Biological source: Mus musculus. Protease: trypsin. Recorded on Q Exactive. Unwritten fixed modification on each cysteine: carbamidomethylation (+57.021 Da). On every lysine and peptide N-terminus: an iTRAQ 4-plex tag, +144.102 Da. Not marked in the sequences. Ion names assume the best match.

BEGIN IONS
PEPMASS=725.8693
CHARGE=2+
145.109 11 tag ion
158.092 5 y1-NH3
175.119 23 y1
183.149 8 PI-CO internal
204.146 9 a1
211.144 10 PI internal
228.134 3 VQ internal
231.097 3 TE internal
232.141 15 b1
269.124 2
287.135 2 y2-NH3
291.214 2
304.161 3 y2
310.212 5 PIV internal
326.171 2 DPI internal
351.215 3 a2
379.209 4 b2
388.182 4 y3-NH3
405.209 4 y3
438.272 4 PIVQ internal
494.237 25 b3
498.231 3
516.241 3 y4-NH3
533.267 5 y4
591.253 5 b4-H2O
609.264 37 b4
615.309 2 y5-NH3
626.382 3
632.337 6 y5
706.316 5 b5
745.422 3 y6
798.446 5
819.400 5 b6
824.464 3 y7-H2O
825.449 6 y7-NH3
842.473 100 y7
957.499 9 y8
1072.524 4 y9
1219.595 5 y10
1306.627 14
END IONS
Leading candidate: SFDDPIVQTER
Certainty: very strong
Close rivals: nothing close
Modifications: only the fixed ones; Calculated monoisotopic mass: 1449.7222 Da; Mass error: +1.3 ppm; Share of listed intensity explained: 92%; Protein match: Heat shock 70 kDa protein 4L (Hspa4l, P48722); Residues: 74-84